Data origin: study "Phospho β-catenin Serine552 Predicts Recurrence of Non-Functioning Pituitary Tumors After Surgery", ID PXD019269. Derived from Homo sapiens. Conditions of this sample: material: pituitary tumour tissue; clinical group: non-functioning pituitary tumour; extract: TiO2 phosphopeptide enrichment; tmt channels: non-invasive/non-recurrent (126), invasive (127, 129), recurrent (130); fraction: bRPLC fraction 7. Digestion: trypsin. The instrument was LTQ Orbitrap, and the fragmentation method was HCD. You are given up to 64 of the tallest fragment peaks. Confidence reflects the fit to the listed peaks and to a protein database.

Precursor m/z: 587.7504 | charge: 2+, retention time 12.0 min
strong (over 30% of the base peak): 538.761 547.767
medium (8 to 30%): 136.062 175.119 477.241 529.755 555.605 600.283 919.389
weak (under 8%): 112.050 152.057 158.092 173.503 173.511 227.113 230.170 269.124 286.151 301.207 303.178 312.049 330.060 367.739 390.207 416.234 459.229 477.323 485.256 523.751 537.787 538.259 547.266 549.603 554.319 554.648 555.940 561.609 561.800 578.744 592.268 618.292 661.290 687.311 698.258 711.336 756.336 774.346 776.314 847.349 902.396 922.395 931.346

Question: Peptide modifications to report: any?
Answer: Yes, as follows: a TMT 6/10/11-plex tag on the N-terminus and phosphorylation on S3.

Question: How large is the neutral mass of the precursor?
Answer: Neutral mass: 1173.486 Da; formula: (m/z − 1.00728) × 2.

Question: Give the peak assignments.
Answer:
y1 +R	175.119
y2 +Q	303.178
y3 +S	390.207
y4 +S	477.241
y5 +D	592.268
b1 +[TMT6plex]-A	301.207
b2 +D	416.234
b4 +S[Phospho]D	698.258
y1-17	158.092
y2-17	286.151
y4-18	459.229
y6-98	661.290
y7-98	776.314
b3-98	485.256
b4-98	600.283
b5-98	687.311
b6-98	774.346
precursor-98^2	538.761
precursor-18^2	578.744
tag ion	230.170

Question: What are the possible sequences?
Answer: [TMT6plex]-ADS[Phospho]DSSQR, probability 0.99

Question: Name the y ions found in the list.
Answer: y1, y2, y3, y4 and y5.

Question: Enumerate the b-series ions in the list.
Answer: b1, b2 and b4.

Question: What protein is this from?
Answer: Rho guanine nucleotide exchange factor 2 (ARHGEF2, Q92974), residues 717 to 724.